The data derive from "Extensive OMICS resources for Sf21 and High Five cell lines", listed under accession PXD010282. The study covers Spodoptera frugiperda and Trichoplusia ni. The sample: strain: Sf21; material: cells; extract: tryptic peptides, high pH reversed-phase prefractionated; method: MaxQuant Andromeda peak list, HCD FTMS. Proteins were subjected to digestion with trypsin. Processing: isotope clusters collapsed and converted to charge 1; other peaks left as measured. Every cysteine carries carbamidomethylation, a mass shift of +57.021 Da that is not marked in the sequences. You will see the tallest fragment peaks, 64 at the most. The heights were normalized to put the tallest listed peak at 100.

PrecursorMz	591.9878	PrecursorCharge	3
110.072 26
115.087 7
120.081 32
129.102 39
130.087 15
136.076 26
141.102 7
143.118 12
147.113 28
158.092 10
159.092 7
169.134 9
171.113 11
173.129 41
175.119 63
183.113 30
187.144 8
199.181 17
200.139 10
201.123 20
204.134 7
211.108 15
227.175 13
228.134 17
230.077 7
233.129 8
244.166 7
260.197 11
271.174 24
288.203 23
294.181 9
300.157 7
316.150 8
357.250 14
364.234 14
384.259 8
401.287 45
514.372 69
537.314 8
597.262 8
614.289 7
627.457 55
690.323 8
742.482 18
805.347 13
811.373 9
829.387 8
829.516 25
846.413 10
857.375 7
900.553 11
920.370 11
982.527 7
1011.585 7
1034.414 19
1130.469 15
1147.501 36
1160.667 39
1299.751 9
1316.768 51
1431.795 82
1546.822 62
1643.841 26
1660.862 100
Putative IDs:
  LNDDRPYASDILILR - very strong, 99%
Mods: none; Elemental formula: C78H128N22O25; Calculated monoisotopic mass: 1772.9421 Da; Precursor error: -0.3 ppm; Cleavages seen: 13 of 14; Precursor neutral mass: 1772.942 Da; Stretches of unproven order: P6-Y7
Explained peaks: 175.119: y1 +R | 288.203: y2 +L | 401.287: y3 +I | 514.372: y4 +L | 627.457: y5 +I | 742.482: y6 +D | 829.516: y7 +S | 900.553: y8 +A | 1160.667: y10 +PY | 1316.768: y11 +R | 1431.795: y12 +D | 1546.822: y13 +D | 1660.862: y14 +N | 228.134: b2 +LN | 614.289: b5 +DDR | 1147.501: b10 | 158.092: y1-NH3 | 271.174: y2-NH3 | 384.259: y3-NH3 | 1299.751: y11-NH3 | 1643.841: y14-NH3 | 211.108: b2-NH3 | 597.262: b5-NH3 | 857.375: b7-NH3 | 1130.469: b10-NH3 | 200.139: a2 | 199.181: int. IL-CO | 227.175: int. IL | 230.077: int. ND | 316.150: int. SDI | 136.076: imm. Y